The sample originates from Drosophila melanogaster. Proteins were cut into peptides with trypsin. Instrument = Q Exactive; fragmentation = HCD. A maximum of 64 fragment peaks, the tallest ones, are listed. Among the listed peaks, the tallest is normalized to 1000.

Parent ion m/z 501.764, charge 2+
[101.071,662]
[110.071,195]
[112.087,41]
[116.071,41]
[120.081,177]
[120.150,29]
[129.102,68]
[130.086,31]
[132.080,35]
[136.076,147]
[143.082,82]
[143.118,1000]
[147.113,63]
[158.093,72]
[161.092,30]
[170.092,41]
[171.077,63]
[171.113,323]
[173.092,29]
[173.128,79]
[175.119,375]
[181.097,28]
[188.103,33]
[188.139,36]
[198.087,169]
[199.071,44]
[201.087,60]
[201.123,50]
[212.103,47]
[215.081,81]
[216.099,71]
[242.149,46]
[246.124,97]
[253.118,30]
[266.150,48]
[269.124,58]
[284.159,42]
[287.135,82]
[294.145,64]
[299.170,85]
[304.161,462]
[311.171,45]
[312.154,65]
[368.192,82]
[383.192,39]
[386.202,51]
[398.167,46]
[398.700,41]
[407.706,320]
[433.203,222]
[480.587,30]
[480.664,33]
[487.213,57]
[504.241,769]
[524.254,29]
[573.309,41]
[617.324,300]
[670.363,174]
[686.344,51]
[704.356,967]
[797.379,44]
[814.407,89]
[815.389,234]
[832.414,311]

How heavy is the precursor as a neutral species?
By the relation M = (m/z − 1.00728) × 2, M is 1001.513 Da.

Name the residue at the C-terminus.
Arginine (R)

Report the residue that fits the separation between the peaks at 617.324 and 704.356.
The distance between the peaks is 87.032, which fits the residue mass of serine (S), 87.032.

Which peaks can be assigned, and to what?
y1 175.119, y2 304.161, y3 433.203, y4 504.241, y5 617.324, y6 704.356, y7 832.414, b2 171.113, b3 299.170, b4 386.202, y1-17 158.093, y2-17 287.135, y4-17 487.213, y6-18 686.344, y7-18 814.407, y7-17 815.389, y7-18^2+ 407.706, b4-18 368.192, a2 143.118, internal AE-28 173.092, internal SI-28 173.128, internal QS-28 188.103, internal QS-18 198.087, internal AE 201.087, internal SI 201.123, internal QS 216.099, internal LQ 242.149, imm Q 101.071, imm R-17 112.087

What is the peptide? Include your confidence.
GLQSIAEER
Reliability: 0.99

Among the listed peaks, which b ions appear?
b2, b3 and b4.

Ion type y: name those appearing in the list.
y1, y2, y3, y4, y5, y6 and y7.